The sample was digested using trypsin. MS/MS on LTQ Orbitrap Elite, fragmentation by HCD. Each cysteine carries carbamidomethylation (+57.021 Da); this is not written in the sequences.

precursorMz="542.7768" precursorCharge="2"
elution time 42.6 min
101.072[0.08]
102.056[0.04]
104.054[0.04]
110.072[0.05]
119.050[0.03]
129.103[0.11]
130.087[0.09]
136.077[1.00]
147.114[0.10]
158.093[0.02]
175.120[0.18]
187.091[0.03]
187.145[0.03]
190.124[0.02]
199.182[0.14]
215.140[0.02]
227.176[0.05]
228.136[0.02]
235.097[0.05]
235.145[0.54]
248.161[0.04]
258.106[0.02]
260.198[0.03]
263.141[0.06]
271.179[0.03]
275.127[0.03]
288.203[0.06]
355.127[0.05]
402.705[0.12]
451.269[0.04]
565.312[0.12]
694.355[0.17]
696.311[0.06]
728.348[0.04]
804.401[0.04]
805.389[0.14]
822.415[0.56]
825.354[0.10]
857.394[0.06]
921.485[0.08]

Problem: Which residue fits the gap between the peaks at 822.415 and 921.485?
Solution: The observed gap, 99.070, agrees with the residue mass of valine (V), 99.068.

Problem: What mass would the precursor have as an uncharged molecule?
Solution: 1083.539 Da = 2 × (m/z − 1.00728).

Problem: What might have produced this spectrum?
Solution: YVQENYIR - 0.99

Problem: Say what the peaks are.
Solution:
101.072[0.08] Q immonium
102.056[0.04] E immonium
104.054[0.04] ?
110.072[0.05] ?
119.050[0.03] ?
129.103[0.11] ?
130.087[0.09] ?
136.077[1.00] Y immonium
147.114[0.10] ?
158.093[0.02] y1-NH3
175.120[0.18] y1
187.091[0.03] ?
187.145[0.03] ?
190.124[0.02] ?
199.182[0.14] ?
215.140[0.02] ?
227.176[0.05] ?
228.136[0.02] int. VQ
235.097[0.05] ?
235.145[0.54] a2
248.161[0.04] ?
258.106[0.02] ?
260.198[0.03] ?
263.141[0.06] b2
271.179[0.03] y2-NH3
275.127[0.03] ?
288.203[0.06] y2
355.127[0.05] ?
402.705[0.12] y6-H2O++
451.269[0.04] y3
565.312[0.12] y4
694.355[0.17] y5
696.311[0.06] ?
728.348[0.04] ?
804.401[0.04] y6-H2O
805.389[0.14] y6-NH3
822.415[0.56] y6
825.354[0.10] ?
857.394[0.06] ?
921.485[0.08] y7

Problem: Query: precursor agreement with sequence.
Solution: Referenced to the computed m/z of 542.7747, the error is +3.8 ppm.